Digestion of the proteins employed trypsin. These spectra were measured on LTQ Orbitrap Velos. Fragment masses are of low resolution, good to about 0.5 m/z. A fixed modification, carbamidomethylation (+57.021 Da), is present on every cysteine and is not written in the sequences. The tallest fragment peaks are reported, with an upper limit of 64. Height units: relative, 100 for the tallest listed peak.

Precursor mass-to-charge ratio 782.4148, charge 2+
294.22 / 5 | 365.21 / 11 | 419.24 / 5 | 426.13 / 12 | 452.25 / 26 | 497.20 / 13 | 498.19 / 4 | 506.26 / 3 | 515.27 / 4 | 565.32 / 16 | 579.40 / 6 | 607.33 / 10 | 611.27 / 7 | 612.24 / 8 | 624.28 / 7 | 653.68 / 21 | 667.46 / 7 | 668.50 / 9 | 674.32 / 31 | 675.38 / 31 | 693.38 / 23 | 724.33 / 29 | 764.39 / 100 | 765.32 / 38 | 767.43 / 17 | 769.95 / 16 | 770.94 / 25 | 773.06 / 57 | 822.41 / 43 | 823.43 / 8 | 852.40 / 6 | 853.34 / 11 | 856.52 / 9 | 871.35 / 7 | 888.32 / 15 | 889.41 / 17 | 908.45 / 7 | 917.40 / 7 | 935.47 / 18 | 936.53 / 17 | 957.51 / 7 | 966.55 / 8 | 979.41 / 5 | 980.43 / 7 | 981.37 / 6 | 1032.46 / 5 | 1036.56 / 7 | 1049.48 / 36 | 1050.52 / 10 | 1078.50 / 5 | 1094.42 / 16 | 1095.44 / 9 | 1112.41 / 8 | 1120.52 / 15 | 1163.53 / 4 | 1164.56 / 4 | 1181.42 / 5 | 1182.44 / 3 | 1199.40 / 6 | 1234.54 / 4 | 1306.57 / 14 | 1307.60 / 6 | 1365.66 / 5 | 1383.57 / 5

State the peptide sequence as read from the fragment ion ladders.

Precursor m/z 782.4148, charge 2+, neutral mass 1562.815 Da.

y series, C-terminal residue first, counted from water plus a proton (19.018):
y2 294.22: +275.20 = a mass that would fit C(+57.02) + D, or F + K/Q, or K/Q + M(+15.99)
y3 365.21: +70.99 = A
y4 452.25: +87.04 = S
y5 565.32: +113.07 = L/I
y6 693.38: +128.06 = K/Q
y7 822.41: +129.03 = E
y8 935.47: +113.06 = L/I
y9 1049.48: +114.01 = N
y10 1120.52: +71.04 = A
y11 1306.57: +186.05 = W
Step from the final y ion to the whole peptide (MH+): 257.25 = a mass that would fit A + W, or C(+57.02) + P, or E + K/Q, or R + T

b ions read from the N-terminal end; the starting point is a proton (1.007):
b? 515.27: +514.26 = an open gap
b? 871.35: +356.08 = an open gap
b? 1112.41: +241.06 = a mass that would fit K/Q + L/I
b? 1199.40: +86.99 = S
b? 1383.57: +184.17 = a mass that would fit A + L/I, or P + S
Gap between the last b ion and the whole peptide (MH+, less water): 162.24 = an open gap

The complement of y 294.22 lies 112.96 from b 1383.57: L/I

Reading, N- to C-terminus: {257.25}WANLE(K/Q)LSAL{162.24} (unresolved stretches are given as masses). Leu and Ile weigh the same, so both are written L.

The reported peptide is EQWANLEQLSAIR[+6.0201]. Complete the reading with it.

257.25 = EQ (calculated 257.101)
162.24 = R[+6.0201] (calculated 162.121)
The whole peptide comes to 1562.815 Da, against 1562.815 measured.

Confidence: confident
Peaks accounted for: {"773.06": "parent-18^2", "822.41": "y7", "1049.48": "y9", "675.38": "y6-18", "724.33": "b6-18", "452.25": "y4", "693.38": "y6", "653.68": "y11^2", "935.47": "y8", "1094.42": "b9-18", "565.32": "y5", "1120.52": "y10", "1306.57": "y11", "497.20": "b4-18", "426.13": "b3-18", "365.21": "y3", "853.34": "b7-18", "1050.52": "y9 M+1", "1112.41": "b9", "823.43": "y7 M+1", "612.24": "b5-17", "611.27": "b5-18", "871.35": "b7", "917.40": "y8-18", "1199.40": "b10", "1307.60": "y11 M+1", "1365.66": "b12-18", "1181.42": "b10-18", "1383.57": "b12", "1032.46": "y9-17", "294.22": "y2", "515.27": "b4"}